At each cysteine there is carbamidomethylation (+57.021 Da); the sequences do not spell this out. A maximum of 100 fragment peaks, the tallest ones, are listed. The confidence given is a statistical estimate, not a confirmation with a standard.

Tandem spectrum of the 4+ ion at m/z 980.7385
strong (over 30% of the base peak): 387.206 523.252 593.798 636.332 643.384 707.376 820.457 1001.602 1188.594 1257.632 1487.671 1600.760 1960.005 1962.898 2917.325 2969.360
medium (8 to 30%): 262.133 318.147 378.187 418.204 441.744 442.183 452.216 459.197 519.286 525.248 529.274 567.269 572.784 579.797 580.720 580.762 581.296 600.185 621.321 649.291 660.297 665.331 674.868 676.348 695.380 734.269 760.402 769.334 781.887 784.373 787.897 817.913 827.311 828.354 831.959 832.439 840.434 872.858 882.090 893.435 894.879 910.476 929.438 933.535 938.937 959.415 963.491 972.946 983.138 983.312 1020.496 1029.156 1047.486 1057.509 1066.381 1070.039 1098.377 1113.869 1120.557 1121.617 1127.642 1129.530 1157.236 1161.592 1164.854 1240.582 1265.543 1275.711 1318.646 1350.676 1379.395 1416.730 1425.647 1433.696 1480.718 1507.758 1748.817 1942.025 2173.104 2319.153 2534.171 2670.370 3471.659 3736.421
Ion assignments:
- 262.133: y(5)++
- 452.216: y(4)
- 523.252: y(5)
- 529.274: b(9)++
- 593.798: b(10)++
- 636.332: y(6)
- 665.331: b(6)-NH3
- 674.868: y(13)++
- 707.376: y(7)
- 820.457: y(8)
- 893.435: b(8)-NH3
- 910.476: b(8)
- 933.535: y(9)
- 938.937: b(16)++
- 1121.617: y(11)
- 1240.582: b(11)-NH3
- 1257.632: b(11)
- 1487.671: b(13)
- 1600.760: b(14)
- 2173.104: y(20)
- 2969.360: b(26)-H2O
Match: YGVKPHDIFEAN(deam)DLFENTNHTQVQSTLLALASM(ox)AK [85%]
Molecular formula: C173H267N45O57S | Bond coverage: 16 of 34 | Protein match: Calponin-1 (Cnn1, Q08091) | Residues: 98-132 | Organism: Mus musculus

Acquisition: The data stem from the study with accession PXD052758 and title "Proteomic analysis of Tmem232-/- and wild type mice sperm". The biological material was derived from Mus musculus. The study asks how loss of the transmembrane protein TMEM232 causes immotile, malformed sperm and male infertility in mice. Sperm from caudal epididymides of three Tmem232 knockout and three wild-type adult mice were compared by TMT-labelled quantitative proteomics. Recorded for this sample: material: sperm from caudal epididymis; time: 8 weeks old; multiplexed genotypes: Tmem232 knockout and wild type. Proteins were cut into peptides with trypsin. Spectra from timsTOF Pro. Note that fragments of known charge are reported as if singly charged.